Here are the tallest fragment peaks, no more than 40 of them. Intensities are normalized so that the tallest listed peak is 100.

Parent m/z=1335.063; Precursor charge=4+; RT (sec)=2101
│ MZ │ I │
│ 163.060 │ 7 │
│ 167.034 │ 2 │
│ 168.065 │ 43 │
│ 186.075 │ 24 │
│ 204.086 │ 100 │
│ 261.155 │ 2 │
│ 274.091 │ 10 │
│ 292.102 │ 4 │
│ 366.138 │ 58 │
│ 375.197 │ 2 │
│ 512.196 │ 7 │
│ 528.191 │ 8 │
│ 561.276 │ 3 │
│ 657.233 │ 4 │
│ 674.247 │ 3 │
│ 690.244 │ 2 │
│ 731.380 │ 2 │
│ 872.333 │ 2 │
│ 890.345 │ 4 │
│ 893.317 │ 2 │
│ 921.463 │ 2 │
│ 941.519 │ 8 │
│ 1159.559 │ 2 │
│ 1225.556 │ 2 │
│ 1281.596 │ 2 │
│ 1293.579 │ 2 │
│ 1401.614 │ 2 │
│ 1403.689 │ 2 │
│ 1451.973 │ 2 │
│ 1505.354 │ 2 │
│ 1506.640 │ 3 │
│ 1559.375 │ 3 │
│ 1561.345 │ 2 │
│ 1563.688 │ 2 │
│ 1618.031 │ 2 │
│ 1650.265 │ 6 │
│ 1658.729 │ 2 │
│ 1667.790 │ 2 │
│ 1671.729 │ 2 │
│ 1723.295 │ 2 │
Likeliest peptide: MHYDQSQPPYYNVTAM(ox)NVPIAVWNGGK, glycosylated (about 2239 Da of glycan, composition uncertain), taking the precursor as the M+2 isotope peak
Confidence: 0.90
Lower-ranked matches: none in contention
Observed mass: 5336.223 Da
Peaks accounted for:
mz,ion
168.07,ox HexNAc-2H2O
186.08,ox HexNAc-H2O
204.09,ox HexNAc
261.16,y3
366.14,ox HexHexNAc
375.20,y4
512.20,ox HexHexNAcFuc
528.19,ox Hex2HexNAc
561.28,y5
731.38,y7
872.33,b7-H2O
890.35,b7
941.52,y9
1159.56,y21-NH3^2
1650.27,Y1^2
1723.30,Y1+Fuc^2

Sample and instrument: Proteins digested either in solution (ISD) or by protein aggregation capture (PAC); optional plasma pretreatments coded SMSC and RPR; LC-MS/MS proteomics. The proteins underwent trypsin digestion. Tandem mass spectra were obtained by HCD.